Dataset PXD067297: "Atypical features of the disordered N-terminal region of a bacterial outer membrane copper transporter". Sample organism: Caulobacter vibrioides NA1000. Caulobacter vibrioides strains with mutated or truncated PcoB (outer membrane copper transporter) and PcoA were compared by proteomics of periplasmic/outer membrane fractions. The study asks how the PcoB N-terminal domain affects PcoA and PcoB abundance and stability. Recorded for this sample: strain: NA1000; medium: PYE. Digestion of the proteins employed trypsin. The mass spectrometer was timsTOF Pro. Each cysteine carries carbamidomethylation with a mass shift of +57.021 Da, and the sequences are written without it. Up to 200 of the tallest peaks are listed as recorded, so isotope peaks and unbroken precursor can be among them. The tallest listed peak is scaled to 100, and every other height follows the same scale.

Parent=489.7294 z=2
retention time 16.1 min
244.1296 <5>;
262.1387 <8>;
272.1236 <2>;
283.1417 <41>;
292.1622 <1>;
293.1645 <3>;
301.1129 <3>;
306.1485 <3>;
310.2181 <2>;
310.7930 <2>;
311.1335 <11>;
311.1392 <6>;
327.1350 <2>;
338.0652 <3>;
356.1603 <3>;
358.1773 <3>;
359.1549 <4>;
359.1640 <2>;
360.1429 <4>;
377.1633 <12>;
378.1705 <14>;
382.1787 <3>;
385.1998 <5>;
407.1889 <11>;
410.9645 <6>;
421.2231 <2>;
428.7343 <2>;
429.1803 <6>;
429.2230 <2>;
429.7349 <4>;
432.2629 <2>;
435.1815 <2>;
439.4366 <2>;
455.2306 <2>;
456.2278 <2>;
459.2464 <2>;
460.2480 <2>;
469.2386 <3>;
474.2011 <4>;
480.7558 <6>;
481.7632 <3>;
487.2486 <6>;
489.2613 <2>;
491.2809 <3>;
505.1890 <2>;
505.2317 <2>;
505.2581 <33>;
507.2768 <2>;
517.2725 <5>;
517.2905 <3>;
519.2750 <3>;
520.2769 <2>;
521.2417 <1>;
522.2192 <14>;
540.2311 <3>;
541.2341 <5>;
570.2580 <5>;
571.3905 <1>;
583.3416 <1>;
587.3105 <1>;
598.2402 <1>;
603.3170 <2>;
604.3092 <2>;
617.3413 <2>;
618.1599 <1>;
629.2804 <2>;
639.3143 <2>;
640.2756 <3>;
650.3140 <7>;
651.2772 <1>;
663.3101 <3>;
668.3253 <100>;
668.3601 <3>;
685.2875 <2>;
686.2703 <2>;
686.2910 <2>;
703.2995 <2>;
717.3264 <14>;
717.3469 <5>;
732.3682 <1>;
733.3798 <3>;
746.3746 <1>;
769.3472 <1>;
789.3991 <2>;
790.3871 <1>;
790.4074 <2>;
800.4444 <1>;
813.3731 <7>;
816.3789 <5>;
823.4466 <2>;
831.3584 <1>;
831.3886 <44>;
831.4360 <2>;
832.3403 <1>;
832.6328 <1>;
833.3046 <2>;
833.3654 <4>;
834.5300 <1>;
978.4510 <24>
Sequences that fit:
  FYYKDDK, 0.99
PTMs: none
Chemical formula: C47H63N9O14
Bonds covered: 6 of 6
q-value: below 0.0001
Protein: Phosphoribosylaminoimidazole-succinocarboxamide synthase 1 (purC1, Q9A5F9)
Taxon: Caulobacter vibrioides
Neutral mass: 977.444 Da
Peak assignments: 244.1296 y_2-H2O, 262.1387 y_2, 283.1417 a_2, 292.1622 int YK, 311.1392 b_2, 327.1350 int YY, 359.1549 y_3-H2O, 359.1640 b_5++, 360.1429 y_3-NH3, 377.1633 y_3, 407.1889 y_6-H2O++, 455.2306 int YYK, 474.2011 b_3, 487.2486 y_4-H2O, 505.2581 y_4, 522.2192 int YKDD, 570.2580 int YYKD, 650.3140 y_5-H2O, 668.3253 y_5, 717.3264 b_5, 813.3731 y_6-H2O, 831.3886 y_6, 832.3403 b_6, 978.4510 precursor